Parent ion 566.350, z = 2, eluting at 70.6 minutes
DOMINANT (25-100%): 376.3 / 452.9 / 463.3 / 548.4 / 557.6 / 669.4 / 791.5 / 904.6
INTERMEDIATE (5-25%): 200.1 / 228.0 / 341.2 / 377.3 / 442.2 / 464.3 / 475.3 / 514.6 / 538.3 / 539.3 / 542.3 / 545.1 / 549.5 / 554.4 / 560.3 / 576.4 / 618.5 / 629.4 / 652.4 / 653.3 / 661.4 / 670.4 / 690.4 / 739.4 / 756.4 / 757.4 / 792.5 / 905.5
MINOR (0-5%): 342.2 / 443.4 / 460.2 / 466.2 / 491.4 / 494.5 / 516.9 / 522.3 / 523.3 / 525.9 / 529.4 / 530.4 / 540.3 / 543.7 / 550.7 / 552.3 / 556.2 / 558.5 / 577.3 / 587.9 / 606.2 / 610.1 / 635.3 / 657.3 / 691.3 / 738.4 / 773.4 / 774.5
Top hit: NIITNLSK(+229.16)
Chance of being right: 0.99
Next best: none
PTMs: a TMT 6/10/11-plex tag on K8; Intensity explained: 75%; Bonds covered: 6 of 7; Protein: DNA topoisomerase 1 (TOP1, P11387); Protein positions: 292-299; Organism: Homo sapiens; Order not shown by the fragments: N1-I2
Peak annotations: 200.1 (a2), 228.0 (b2), 341.2 (b3), 376.3 (y1), 377.3 (y1 isotope), 442.2 (b4), 452.9 (y6(2+)), 463.3 (y2), 464.3 (y2 isotope), 538.3 (b5-18), 556.2 (b5), 557.6 (precursor-18(2+)), 576.4 (y3), 577.3 (y3 isotope), 652.4 (b6-17), 653.3 (b6-17 isotope), 669.4 (b6), 670.4 (b6 isotope), 690.4 (y4), 691.3 (y4 isotope), 738.4 (b7-18), 739.4 (b7-17), 756.4 (b7), 757.4 (b7 isotope), 773.4 (y5-18), 791.5 (y5), 792.5 (y5 isotope), 904.6 (y6), 905.5 (y6 isotope)

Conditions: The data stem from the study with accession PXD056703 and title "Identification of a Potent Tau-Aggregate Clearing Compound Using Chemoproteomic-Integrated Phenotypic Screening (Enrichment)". The sample is from Homo sapiens. Chemoproteomic target identification for a tau-aggregate clearing compound: SH-SY5Y cells were treated with photoaffinity/alkyne probe compounds with or without excess competitor compound, and probe-labelled proteins were enriched and quantified by TMT multiplexing. The study aims to find the protein targets (e.g. ER thioredoxin-domain proteins) that mediate tau aggregate clearance. The enzyme used for digestion was trypsin. Peptides were fragmented with CID and the spectra were recorded on Orbitrap Fusion Lumos. Expect fragment mass errors of up to 0.5 m/z.